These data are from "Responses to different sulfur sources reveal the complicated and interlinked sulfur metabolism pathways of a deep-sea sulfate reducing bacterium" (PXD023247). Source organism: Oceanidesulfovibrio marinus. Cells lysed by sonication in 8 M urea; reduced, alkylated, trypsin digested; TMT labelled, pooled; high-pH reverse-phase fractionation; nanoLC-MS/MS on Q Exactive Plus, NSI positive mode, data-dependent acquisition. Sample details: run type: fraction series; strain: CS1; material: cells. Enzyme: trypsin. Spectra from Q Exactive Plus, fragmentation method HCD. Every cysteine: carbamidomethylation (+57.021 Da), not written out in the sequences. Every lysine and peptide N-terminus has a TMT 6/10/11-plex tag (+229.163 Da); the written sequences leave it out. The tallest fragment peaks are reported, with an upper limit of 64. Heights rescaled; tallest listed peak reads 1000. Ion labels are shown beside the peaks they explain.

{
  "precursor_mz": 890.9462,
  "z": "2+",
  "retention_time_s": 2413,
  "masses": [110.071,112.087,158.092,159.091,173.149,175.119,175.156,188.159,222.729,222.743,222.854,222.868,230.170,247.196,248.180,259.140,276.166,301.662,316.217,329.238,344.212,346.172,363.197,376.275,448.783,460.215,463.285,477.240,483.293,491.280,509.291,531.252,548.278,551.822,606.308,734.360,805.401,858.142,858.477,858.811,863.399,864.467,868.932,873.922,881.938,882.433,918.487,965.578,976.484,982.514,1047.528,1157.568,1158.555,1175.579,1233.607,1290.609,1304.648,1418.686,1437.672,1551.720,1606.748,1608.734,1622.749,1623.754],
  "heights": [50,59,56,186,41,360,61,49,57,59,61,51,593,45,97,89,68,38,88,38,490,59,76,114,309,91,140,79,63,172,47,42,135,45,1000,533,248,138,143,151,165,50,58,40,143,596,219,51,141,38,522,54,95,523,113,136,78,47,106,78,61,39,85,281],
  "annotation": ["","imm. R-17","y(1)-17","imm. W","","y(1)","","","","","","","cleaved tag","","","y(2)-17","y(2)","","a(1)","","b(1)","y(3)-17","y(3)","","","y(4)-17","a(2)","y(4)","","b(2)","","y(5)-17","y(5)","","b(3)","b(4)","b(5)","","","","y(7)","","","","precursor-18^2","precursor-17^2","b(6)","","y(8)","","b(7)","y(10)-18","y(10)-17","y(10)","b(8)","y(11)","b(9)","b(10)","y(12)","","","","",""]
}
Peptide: NFDQAIEWANSTR (0.99)
Molecular formula: C75[13C]4H118N21[15N]O25
Calculated mass: 1779.8743 Da
Error: +2.0 ppm
Cleavages seen: 12 of 12
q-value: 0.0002
Source protein: L-glutamate gamma-semialdehyde dehydrogenase (pruA, A0A6P1ZER8)
Measured neutral mass: 1779.878 Da
Stretches of unproven order: none